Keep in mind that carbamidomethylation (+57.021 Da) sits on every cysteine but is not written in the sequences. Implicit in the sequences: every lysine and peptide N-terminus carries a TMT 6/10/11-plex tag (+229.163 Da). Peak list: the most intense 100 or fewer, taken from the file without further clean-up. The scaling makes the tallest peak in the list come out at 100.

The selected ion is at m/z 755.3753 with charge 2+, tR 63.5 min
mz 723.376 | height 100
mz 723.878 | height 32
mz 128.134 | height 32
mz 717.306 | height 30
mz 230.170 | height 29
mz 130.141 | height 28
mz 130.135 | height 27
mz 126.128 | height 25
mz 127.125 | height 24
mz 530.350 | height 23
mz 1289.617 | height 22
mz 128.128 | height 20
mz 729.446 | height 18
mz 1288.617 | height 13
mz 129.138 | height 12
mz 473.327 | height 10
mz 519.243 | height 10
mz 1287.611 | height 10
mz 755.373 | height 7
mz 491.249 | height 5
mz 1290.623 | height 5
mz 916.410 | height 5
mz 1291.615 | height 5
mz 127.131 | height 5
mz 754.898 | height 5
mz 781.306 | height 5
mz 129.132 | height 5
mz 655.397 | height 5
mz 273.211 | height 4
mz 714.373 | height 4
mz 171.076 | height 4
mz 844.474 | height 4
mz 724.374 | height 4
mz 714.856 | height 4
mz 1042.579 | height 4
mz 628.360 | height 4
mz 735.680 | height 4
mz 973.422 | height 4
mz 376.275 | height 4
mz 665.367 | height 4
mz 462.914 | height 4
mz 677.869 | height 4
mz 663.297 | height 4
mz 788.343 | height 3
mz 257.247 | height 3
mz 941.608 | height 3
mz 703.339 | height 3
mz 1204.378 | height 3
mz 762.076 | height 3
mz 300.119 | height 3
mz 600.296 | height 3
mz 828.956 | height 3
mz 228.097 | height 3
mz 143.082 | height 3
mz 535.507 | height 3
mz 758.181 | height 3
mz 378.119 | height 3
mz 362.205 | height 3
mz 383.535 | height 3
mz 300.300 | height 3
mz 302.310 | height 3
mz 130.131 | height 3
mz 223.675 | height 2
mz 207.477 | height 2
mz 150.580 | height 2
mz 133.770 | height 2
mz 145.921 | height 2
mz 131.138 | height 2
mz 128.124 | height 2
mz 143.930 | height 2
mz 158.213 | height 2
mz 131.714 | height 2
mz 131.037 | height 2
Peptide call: CEM[+15.9949]DAQGPK, probability 99%
Formula: C56[13C]8H106N14[15N]2O21S2
Calculated monoisotopic mass: 1508.7369 Da
Matched intensity: 73%
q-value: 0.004
Protein: Testin (TES, Q9UGI8)
Residues whose order the peaks leave open: C1-E2, A5-Q6
Peak annotations:
- 376.275: y_1 +K
- 473.327: y_2 +P
- 530.350: y_3 +G
- 729.446: y_5 +AQ
- 844.474: y_6 +D
- 519.243: b_2 +CE
- 781.306: b_4 +M[+15.9949]D
- 717.306: b_4-CH4SO
- 788.343: b_5-CH4SO
- 916.410: b_6-CH4SO
- 973.422: b_7-CH4SO
- 362.205: a_1
- 491.249: a_2
- 723.376: prec-CH4SO 2+
- 755.373: prec 2+
- 230.170: whole tag
- 126.128: reporter
- 127.125: reporter
- 127.131: reporter
- 128.124: reporter
- 128.128: reporter
- 128.134: reporter
- 129.132: reporter
- 129.138: reporter
- 130.131: reporter
- 130.135: reporter
- 130.141: reporter
- 131.138: reporter
- 723.878: prec-CH4SO 2+ isotope
- 724.374: prec-CH4SO 2+ 2nd isotope

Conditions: Species of origin: Homo sapiens. Sample conditions: material: lung tissue; clinical group: never-smoker lung adenocarcinoma without EGFR or ALK alteration; extract: tryptic peptides, high-pH reversed-phase fraction, global proteome; fraction: 12. Peptides were generated by digestion with trypsin. Mass spectrometer: Q Exactive. Fragmentation method: HCD.